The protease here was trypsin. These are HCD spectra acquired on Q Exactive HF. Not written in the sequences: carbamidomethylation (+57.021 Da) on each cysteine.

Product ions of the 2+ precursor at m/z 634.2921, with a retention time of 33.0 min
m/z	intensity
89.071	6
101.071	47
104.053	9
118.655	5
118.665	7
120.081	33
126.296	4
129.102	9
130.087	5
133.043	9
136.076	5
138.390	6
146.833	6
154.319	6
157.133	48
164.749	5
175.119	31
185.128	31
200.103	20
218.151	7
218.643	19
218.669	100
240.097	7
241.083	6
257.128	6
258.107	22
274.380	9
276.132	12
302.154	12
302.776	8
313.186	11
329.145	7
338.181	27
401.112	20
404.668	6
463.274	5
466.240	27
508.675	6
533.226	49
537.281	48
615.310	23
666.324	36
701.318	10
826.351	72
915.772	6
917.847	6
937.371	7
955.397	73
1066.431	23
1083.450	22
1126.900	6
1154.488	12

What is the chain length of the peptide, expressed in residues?
Residue count: 10.

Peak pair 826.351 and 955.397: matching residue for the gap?
Observed 129.046, residue mass 129.043, matched to glutamate (E).

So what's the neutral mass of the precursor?
The calculation (m/z − 1.00728) × 2 returns 1266.570 Da.

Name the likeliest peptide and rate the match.
LAQECEAQYR (prob. 99%)

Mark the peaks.
955.397 -> y7, 826.351 -> y6, 533.226 -> y8-H2O++, 157.133 -> a2, 537.281 -> y4, 101.071 -> imm(Q), 666.324 -> y5, 175.119 -> y1, 185.128 -> b2, 466.240 -> y3, 338.181 -> y2, 1066.431 -> y8-NH3, 1083.450 -> y8, 258.107 -> internal QE, 200.103 -> internal AQ, 1154.488 -> y9, 313.186 -> b3, 133.043 -> imm(C(cam)), 329.145 -> internal AQE, 240.097 -> internal QE-H2O, 136.076 -> imm(Y)

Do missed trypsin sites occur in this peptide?
Missed sites: 0.

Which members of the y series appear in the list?
y1, y2, y3, y4, y5, y6, y7, y8 and y9.